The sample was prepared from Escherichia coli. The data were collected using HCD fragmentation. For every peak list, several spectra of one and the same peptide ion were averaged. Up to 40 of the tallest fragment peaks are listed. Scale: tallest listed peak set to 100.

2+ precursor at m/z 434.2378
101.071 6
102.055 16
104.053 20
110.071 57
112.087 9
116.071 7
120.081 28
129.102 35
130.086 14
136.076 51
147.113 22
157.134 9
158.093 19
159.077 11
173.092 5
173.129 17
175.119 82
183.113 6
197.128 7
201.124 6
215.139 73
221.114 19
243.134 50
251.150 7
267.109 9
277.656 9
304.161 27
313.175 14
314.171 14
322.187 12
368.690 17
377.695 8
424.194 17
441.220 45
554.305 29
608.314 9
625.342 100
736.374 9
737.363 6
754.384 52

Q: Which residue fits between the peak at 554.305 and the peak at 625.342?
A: That is a gap of 71.037, so it matches alanine (A) (residue mass 71.037).

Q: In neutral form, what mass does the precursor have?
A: That works out to 866.461 Da: (m/z − 1.00728) × 2.

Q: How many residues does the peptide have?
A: Residues: 7.

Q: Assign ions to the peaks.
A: 175.119 y1; 304.161 y2; 441.220 y3; 554.305 y4; 277.656 y4^2; 625.342 y5; 313.175 y5^2; 754.384 y6; 377.695 y6^2; 243.134 b2; 314.171 b3; 158.093 y1-17; 424.194 y3-17; 608.314 y5-17; 736.374 y6-18; 737.363 y6-17; 368.690 y6-18^2; 215.139 a2; 251.150 LH internal; 267.109 HE internal; 322.187 ALH internal; 102.055 Imm-E; 110.071 Imm-H; 112.087 Imm-R-17

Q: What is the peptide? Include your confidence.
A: LEALHER
Estimated confidence: confident

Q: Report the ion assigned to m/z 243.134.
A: m/z 243.134, ion b2, the first 2 residues (LE), charge 1+.

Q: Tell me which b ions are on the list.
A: b2 and b3.

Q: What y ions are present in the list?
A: y1, y2, y3, y4, y5 and y6.

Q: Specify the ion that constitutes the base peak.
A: Ion y5 is the peak at m/z 625.342: the last 5 residues (ALHER), charge 1+.